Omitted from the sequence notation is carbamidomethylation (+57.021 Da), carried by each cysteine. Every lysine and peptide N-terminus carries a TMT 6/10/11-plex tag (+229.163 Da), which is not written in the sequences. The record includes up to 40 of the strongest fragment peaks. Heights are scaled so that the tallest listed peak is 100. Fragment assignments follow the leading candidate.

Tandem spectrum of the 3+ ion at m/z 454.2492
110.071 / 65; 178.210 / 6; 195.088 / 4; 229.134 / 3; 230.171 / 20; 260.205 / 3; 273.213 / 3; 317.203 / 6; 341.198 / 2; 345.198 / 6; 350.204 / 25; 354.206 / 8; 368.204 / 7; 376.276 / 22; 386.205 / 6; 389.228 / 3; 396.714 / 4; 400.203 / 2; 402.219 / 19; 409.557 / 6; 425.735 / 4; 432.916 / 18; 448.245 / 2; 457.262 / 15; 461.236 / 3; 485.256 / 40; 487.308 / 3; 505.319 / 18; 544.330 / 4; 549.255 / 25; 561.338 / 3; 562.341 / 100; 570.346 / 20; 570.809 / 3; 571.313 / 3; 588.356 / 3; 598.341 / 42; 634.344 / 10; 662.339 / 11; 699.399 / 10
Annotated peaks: y1+ = 376.276 | y2+ = 505.319 | y3+ = 562.341 | y4+ = 699.399 | y4++ = 350.204 | b1+ = 345.198 | b2+ = 402.219 | b3+ = 549.255 | b4+ = 662.339 | b5++ = 400.203 | y2-H2O+ = 487.308 | y3-H2O+ = 544.330 | y4-H2O++ = 341.198 | b3-CH4SO+ = 485.256 | b4-CH4SO+ = 598.341 | a1+ = 317.203 | a4+ = 634.344 | precursor-CH4SO+++ = 432.916 | precursor-H2O+++ = 448.245 | int(HG) = 195.088 | imm H = 110.071 | intact tag = 230.171
Likeliest peptide: DGM(ox)LHGEK (confidence 0.99)
Formula: C52[13C]8H99N13[15N]2O18S
Monoisotopic mass: 1359.7222 Da
Error: +2.6 ppm
Intensity explained: 82%
Cleavages seen: 7 of 7
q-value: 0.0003
Taxon: Felis catus
Measured neutral mass: 1359.726 Da
Stretches of unproven order: none

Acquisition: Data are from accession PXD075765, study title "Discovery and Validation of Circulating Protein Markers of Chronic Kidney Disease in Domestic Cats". Source organism: Felis catus. Digestion enzyme: trypsin. Recorded on Orbitrap Fusion Lumos.